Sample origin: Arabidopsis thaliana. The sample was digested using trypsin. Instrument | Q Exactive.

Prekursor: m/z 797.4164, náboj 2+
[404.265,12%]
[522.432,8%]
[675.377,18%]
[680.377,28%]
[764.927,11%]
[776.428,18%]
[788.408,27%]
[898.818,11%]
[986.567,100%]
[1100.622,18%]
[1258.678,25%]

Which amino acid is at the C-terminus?
K (lysine).

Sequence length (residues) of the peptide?
It contains 15 residues.

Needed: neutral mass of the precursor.
1592.818 Da, which is the difference m/z − 1.00728 multiplied by 2.

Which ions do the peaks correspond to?
- 404.27: y3
- 675.38: y6
- 776.43: y7
- 986.57: y9
- 1100.62: y10
- 1258.68: y12
- 680.38: y13 2+
- 788.41: precursor-H2O 2+

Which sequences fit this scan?
YATGTNPLTGVDTRK, probability 99%

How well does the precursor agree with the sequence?
+1.5 ppm, based on a calculated m/z of 797.4152.

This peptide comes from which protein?
Thylakoid lumenal protein TL20.3, chloroplastic (TL20.3, Q8H1Q1), residues 222 to 236 (other genes whose proteins hold it: 3).

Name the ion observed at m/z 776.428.
At m/z 776.428: y7, corresponding to the last 7 residues (TGVDTRK), charge 1+.